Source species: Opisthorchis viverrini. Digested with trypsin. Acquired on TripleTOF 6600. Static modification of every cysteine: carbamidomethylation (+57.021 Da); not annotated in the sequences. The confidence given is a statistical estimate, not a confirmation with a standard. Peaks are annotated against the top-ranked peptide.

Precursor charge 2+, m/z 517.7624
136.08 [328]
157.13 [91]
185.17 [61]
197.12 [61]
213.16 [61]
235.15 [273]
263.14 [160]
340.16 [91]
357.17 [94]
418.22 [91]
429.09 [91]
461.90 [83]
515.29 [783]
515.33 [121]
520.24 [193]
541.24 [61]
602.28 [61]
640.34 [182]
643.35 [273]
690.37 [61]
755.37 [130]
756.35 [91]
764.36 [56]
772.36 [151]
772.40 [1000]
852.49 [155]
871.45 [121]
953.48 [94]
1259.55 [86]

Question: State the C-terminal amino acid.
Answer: Arginine (R).

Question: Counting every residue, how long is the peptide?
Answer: The peptide is 9 residues long.

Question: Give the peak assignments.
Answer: 772.40 -> y7; 515.29 -> y5; 136.08 -> immonium Y; 235.15 -> a2; 643.35 -> y6; 520.24 -> b4; 263.14 -> b2; 755.37 -> y7-NH3; 871.45 -> y8

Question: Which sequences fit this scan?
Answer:
  YVEQPGSVR - confident

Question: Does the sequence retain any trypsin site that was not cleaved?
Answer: Missed cleavages: none.

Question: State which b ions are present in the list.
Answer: b2 and b4.